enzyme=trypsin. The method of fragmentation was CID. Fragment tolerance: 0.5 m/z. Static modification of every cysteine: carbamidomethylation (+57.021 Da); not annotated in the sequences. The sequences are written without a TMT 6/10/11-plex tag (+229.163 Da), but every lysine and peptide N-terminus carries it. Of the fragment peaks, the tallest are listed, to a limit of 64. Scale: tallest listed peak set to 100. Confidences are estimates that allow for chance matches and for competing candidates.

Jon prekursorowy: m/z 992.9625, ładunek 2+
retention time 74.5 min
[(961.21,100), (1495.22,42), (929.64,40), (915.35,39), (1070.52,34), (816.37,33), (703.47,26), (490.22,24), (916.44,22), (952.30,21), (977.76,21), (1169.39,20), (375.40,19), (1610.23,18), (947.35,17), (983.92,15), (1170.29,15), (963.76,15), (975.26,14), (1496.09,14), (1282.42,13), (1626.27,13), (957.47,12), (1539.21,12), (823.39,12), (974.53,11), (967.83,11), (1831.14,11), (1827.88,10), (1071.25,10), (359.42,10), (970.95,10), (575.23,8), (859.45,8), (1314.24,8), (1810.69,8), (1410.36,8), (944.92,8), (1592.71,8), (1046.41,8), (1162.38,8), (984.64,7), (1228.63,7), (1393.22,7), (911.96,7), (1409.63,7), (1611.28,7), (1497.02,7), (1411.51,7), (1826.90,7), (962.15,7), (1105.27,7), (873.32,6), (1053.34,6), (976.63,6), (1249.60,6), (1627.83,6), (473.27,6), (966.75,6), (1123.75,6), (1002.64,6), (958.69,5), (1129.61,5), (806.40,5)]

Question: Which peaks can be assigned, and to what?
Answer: 375.40 y3 +TVR | 490.22 y4 +D | 823.39 y7 +SMD | 1070.52 y9 +SC | 1169.39 y10 +V | 1282.42 y11 +L | 1410.36 y12 +Q | 359.42 b1 +E | 575.23 b3 +SE | 703.47 b4 +Q | 816.37 b5 +L | 915.35 b6 +V | 1002.64 b7 +S | 1162.38 b8 +C | 1249.60 b9 +S | 1810.69 b14 | 473.27 y4-NH3 | 806.40 y7-NH3 | 1053.34 y9-NH3 | 1592.71 b12-H2O | 974.53 a7 | 983.92 precursor-H2O++ | 916.44 b6 isotope | 1170.29 y10 isotope | 1411.51 y12 isotope

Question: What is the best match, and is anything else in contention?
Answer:
#1 ESEQLVSCSMDDTVR	almost certain

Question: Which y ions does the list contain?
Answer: y3, y4, y7, y9, y10, y11 and y12.

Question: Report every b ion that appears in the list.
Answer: b1, b3, b4, b5, b6, b7, b8, b9 and b14.